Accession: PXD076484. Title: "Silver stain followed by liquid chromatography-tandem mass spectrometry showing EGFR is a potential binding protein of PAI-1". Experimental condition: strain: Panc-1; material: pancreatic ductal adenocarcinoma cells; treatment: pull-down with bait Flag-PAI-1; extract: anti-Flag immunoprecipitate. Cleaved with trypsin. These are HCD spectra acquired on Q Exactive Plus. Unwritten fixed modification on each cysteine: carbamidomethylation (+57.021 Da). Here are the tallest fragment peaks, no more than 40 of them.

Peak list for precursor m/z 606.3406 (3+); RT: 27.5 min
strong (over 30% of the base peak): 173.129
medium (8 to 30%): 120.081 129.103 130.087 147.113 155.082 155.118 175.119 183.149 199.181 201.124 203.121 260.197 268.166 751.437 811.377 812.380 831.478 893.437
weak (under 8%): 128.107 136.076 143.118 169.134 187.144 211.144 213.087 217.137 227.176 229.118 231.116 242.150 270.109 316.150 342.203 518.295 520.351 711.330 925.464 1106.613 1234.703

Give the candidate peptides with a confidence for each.
SIDPGLKEDTLQFLIK
Assignment confidence: firm, 99%

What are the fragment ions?
147.113 [y_1] | 260.197 [y_2] | 187.144 [y_3²⁺] | 520.351 [y_4] | 1106.613 [y_9] | 1234.703 [y_10] | 751.437 [y_13²⁺] | 201.124 [b_2] | 316.150 [b_3] | 129.103 [y_1-H2O] | 130.087 [y_1-NH3] | 173.129 [a_2] | 155.082 [PG internal] | 199.181 [LI-CO internal] | 213.087 [DP internal] | 227.176 [LI internal] | 229.118 [ID internal] | 242.150 [LQ internal] | 268.166 [PGL internal] | 270.109 [DPG internal] | 120.081 [immonium F]